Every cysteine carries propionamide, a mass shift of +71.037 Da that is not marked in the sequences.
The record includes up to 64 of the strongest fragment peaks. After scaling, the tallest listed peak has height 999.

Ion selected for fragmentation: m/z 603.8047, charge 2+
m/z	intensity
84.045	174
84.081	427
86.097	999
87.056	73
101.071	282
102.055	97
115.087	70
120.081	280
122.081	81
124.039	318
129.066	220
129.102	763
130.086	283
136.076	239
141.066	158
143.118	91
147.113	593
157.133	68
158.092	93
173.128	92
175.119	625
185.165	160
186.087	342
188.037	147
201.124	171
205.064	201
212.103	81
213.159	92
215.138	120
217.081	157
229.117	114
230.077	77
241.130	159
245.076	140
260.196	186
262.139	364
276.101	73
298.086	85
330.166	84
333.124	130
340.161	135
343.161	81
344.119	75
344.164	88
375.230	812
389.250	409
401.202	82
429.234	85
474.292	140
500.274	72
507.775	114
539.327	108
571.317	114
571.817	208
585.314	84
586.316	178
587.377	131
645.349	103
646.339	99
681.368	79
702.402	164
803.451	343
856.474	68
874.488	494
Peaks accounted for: 147.113 [y1]; 262.139 [y2]; 474.292 [y4]; 587.377 [y5]; 702.402 [y6]; 803.451 [y7]; 874.488 [y8]; 129.066 [b2]; 186.087 [b3]; 333.124 [b4]; 129.102 [y1-18]; 130.086 [y1-17]; 856.474 [y8-18]; 429.234 [y8-17^2]; 340.161 [b5-64]; 101.071 [a2]; 158.092 [a3]; 185.165 [int LV-28]; 201.124 [int DL-28]; 205.064 [int GM(+15.99)]; 213.159 [int LV]; 217.081 [int TD]; 229.117 [int DL]; 276.101 [int AGM(+15.99)]; 330.166 [int TDL]; 401.202 [int ATDL]; 84.081 [immonium K-17]; 86.097 [immonium L/I]
Best hit: GAGM(+15.99)ATDLVLDK [99%]
Modifications: oxidation on M4; Elemental formula: C50H87N13O19S; Precursor error: -1.1 ppm; Explained intensity: 55%; Cleavages seen: 9 of 11; Neutral mass: 1205.595 Da; Order not fixed by the main ion series: G1-A2, V9-L10

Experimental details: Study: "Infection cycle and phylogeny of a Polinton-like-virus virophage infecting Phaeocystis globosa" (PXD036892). The sample: method: Q Exactive HF. The protease used was trypsin. The data were collected using HCD fragmentation.